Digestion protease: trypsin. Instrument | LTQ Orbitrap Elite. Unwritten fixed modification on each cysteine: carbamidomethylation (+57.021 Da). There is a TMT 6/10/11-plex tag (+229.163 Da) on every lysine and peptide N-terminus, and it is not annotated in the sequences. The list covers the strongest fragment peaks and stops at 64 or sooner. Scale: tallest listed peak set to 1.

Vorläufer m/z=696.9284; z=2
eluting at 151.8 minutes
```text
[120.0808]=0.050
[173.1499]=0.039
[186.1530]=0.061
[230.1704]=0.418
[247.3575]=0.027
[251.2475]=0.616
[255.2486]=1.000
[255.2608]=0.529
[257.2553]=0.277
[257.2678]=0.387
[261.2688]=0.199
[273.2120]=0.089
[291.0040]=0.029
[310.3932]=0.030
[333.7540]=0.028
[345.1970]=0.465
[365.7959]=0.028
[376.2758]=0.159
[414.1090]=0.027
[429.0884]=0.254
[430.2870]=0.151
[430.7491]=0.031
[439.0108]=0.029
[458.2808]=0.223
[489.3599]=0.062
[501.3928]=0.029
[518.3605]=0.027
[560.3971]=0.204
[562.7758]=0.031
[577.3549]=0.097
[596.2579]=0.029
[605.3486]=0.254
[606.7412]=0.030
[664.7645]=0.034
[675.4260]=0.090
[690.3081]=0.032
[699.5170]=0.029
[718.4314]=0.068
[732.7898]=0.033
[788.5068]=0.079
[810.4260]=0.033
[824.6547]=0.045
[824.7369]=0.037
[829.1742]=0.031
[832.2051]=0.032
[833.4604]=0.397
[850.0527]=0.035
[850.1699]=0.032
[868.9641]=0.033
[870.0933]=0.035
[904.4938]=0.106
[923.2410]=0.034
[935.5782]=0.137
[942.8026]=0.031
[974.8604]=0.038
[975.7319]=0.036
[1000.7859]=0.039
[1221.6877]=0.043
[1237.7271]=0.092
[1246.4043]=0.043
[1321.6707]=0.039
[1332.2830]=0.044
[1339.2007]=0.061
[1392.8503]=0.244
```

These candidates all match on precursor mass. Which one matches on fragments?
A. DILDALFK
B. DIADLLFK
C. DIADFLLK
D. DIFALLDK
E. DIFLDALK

E - DIFLDALK. Looking at matched b and y ions, we get 4 for A, 4 for B, 6 for C, 6 for D and 12 for E.

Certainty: 99%
Ion assignments: 345.1970 -> b(1), 230.1704 -> intact tag, 833.4604 -> b(5), 605.3486 -> b(3), 1392.8503 -> precursor, 458.2808 -> b(2), 560.3971 -> y(3), 376.2758 -> y(1), 430.2870 -> a(2), 935.5782 -> y(6), 904.4938 -> b(6), 577.3549 -> a(3), 675.4260 -> y(4), 788.5068 -> y(5), 718.4314 -> b(4), 489.3599 -> y(2), 120.0808 -> imm. F